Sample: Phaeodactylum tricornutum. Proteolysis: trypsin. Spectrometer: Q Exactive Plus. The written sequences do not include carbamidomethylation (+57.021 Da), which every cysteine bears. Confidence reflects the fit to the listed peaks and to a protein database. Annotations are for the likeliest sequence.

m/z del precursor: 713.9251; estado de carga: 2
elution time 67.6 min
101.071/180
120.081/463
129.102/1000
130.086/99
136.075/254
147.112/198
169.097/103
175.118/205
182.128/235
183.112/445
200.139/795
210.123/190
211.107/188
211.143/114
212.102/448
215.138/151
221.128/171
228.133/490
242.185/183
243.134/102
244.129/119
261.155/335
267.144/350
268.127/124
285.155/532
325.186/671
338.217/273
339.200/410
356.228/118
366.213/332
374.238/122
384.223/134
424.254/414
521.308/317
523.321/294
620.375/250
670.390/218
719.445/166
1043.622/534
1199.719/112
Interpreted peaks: 101.071 = a1, 120.081 = immonium F, 129.102 = y1-H2O, 130.086 = y1-NH3, 147.112 = y1, 200.139 = a2, 210.123 = b2-H2O, 211.107 = b2-NH3, 212.102 = PN internal, 228.133 = b2, 244.129 = y2-NH3, 261.155 = y2, 267.144 = b3-H2O, 268.127 = b3-NH3, 285.155 = b3, 325.186 = PNI internal, 356.228 = y3-H2O, 366.213 = b4-H2O, 374.238 = y3, 384.223 = b4, 424.254 = VPNI internal, 521.308 = y4, 523.321 = PNIVV internal, 620.375 = y5, 670.390 = PNIVVF internal, 719.445 = y6, 1043.622 = y9, 1199.719 = y11
Hits:
1. QVGVPNIVVFLNK - confident, 99%
Modifications: none
Calculated mass: 1425.8344 Da
Share of listed intensity explained: 78%
Bonds covered: 9 of 12
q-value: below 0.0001
Species: Phaeodactylum tricornutum
Measured neutral mass: 1425.836 Da
Stretches of unproven order: Q1-V2, P5-I7